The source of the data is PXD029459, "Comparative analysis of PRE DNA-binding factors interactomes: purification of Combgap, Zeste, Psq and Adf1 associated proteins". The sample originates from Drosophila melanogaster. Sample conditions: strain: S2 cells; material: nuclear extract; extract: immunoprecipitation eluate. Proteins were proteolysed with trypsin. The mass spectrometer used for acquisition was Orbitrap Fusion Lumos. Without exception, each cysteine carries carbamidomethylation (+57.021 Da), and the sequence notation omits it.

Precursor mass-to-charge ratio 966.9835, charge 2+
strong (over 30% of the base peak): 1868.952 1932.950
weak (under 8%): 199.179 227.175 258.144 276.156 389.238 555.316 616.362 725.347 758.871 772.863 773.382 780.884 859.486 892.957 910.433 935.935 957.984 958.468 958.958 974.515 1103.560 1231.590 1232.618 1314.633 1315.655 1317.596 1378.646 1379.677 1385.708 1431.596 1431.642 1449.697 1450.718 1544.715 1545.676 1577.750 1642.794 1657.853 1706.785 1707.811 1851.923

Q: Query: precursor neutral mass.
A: Neutral mass: 1931.952 Da; formula: (m/z − 1.00728) × 2.

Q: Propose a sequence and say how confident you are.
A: LLEQAM(+15.99)QEDKDNLIEK
Conf.: 99%

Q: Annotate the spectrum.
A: y2 at 276.156 | y3 at 389.238 | y5 at 616.362 | y7 at 859.486 | y8 at 974.515 | y9 at 1103.560 | y11 at 1378.646 | y12 at 1449.697 | y12++ at 725.347 | y13 at 1577.750 | y14 at 1706.785 | y15++ at 910.433 | b2 at 227.175 | b5 at 555.316 | b11 at 1317.596 | b12 at 1431.642 | b13 at 1544.715 | b13++ at 772.863 | y2-H2O at 258.144 | y14-CH4SO at 1642.794 | a2 at 199.179 | precursor-H2O++ at 957.984 | precursor-NH3++ at 958.468 | precursor at 1932.950

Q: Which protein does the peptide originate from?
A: Sterol carrier protein 2 (ScpX, Q9VJ43), residues 430 to 445.